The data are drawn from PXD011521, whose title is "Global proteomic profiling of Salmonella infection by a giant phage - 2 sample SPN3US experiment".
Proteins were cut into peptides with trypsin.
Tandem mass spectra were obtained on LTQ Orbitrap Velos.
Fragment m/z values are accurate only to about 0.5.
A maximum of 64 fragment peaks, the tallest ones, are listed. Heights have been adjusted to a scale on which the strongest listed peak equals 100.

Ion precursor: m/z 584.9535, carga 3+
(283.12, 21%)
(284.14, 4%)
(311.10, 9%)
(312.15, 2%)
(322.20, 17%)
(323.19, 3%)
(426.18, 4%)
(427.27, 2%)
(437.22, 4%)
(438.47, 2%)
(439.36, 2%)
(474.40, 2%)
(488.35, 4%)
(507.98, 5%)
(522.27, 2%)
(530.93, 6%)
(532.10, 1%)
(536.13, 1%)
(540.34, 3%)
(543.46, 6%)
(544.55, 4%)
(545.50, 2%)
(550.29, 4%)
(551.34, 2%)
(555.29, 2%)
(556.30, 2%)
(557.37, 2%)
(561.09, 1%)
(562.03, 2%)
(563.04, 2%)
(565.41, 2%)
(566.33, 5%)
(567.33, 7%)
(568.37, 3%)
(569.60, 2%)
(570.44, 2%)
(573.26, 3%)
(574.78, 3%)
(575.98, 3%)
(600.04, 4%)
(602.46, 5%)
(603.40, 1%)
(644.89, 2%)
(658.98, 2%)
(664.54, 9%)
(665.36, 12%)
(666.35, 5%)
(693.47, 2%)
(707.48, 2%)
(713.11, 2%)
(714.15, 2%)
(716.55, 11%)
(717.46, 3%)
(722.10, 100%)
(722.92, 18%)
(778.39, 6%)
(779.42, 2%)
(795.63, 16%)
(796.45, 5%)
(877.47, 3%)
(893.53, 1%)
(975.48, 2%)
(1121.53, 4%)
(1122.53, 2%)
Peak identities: a2 (283.12), b2 (311.10), y2 (322.20), b3 (426.18), y3 (437.22), b8^2+ (488.35), y8^2+ (507.98), y9^2+ (543.46), y4 (550.29), y4 iso1 (551.34), b4 (555.29), y10^2+ (600.04), b10^2+ (602.46), y11^2+ (664.54), y5 (665.36), y5 iso1 (666.35), b12^2+ (716.55), y12^2+ (722.10), y6 (778.39), y6 iso1 (779.42), y13^2+ (795.63), y7 (877.47), b8 (975.48)
Matches:
#1 YFDELAHVLDLDFR | near certain, 99%
Share of listed intensity explained: 68% | Bonds covered: 12 of 13